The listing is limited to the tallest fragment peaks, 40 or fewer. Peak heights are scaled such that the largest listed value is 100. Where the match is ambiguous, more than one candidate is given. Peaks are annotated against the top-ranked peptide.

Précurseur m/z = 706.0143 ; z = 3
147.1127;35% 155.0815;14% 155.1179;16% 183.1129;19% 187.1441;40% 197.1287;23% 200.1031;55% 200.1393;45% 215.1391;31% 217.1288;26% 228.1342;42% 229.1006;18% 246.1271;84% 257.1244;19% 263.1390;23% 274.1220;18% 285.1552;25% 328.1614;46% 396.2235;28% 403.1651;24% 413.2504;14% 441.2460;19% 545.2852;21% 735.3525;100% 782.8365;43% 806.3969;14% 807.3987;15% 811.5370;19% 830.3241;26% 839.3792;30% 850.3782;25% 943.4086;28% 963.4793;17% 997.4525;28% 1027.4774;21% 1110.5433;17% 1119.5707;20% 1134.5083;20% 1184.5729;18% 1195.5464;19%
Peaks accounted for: 147.1127 [y1] | 246.1271 [a2] | 274.1220 [b2] | 403.1651 [b3] | 1110.5433 [y9]
Potential peptides:
1. C(+57.02)LELFTELAEDKDNYKK - fairly confident
Mods: carbamidomethylation on C1
Formula: C93H146N22O32S
Calculated monoisotopic mass: 2115.0194 Da
Error: +0.8 ppm
Intensity explained: 16%
Taxon: Dicentrarchus labrax
Residues the ladder does not order: C1-L2, L4-L8, A9-K16
Apparently also in the isolation window: AGAQIIGVNC(+57.02)HFDPMTC(+57.02)VK, 3+, precursor 706.67. Ions: 200.1031 [b3] | 328.1614 [b4] | 441.2460 [b5] | 735.3525 [y6] | 850.3782 [y7] | 997.4525 [y8] | 1134.5083 [y9]

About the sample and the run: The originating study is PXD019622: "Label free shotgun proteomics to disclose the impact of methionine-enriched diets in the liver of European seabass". Sample origin: Dicentrarchus labrax. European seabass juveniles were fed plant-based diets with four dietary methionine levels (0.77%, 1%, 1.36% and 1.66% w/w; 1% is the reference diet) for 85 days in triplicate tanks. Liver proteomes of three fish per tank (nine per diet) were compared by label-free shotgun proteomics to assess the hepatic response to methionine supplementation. Recorded for this sample: material: liver; time: 85 days of feeding. The protein sample was treated with trypsin for digestion. Analysis was carried out on Q Exactive.